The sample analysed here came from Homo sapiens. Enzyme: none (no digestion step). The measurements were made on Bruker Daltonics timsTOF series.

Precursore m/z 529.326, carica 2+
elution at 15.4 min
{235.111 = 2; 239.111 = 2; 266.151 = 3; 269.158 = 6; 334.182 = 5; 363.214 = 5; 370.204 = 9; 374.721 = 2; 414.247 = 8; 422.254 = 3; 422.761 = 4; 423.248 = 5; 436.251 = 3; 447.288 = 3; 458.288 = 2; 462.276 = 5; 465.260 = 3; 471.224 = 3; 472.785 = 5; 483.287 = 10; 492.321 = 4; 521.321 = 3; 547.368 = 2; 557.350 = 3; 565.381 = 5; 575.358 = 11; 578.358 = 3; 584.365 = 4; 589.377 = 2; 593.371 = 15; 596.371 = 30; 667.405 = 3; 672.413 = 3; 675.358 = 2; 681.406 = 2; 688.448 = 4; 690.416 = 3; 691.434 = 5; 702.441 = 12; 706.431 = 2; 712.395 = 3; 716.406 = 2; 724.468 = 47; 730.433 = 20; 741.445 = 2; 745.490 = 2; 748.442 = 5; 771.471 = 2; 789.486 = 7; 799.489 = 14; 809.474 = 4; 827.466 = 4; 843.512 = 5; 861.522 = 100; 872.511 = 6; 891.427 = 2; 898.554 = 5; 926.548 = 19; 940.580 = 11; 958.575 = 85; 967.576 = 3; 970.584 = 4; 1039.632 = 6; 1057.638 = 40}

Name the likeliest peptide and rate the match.
VPHKIITHL
Probability: 0.99

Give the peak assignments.
861.522 -> y7, 958.575 -> y8, 724.468 -> y6, 1057.638 -> p, 596.371 -> y5, 926.548 -> b8, 575.358 -> b5, 483.287 -> y4, 370.204 -> y3, 789.486 -> b7, 269.158 -> y2, 363.214 -> internal PHK, 898.554 -> a8, 843.512 -> y7-H2O, 462.276 -> b4, 334.182 -> b3, 492.321 -> internal HKII, 688.448 -> b6, 690.416 -> internal PHKIIT, 578.358 -> y5-H2O, 557.350 -> b5-H2O, 422.254 -> y7-H2O^2+, 239.111 -> internal TH, 771.471 -> b7-H2O, 589.377 -> internal PHKII, 547.368 -> a5

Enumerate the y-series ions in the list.
y2, y3, y4, y5, y6, y7 and y8.

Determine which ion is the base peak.
What appears at m/z 861.522 is y7, namely the last 7 residues (HKIITHL), charge 1+.

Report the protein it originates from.
Metaxin-1 (MTX1, Q13505), residues 215 to 223.

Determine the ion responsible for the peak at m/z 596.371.
m/z 596.371 is due to y5, that is, the last 5 residues (IITHL), charge 1+.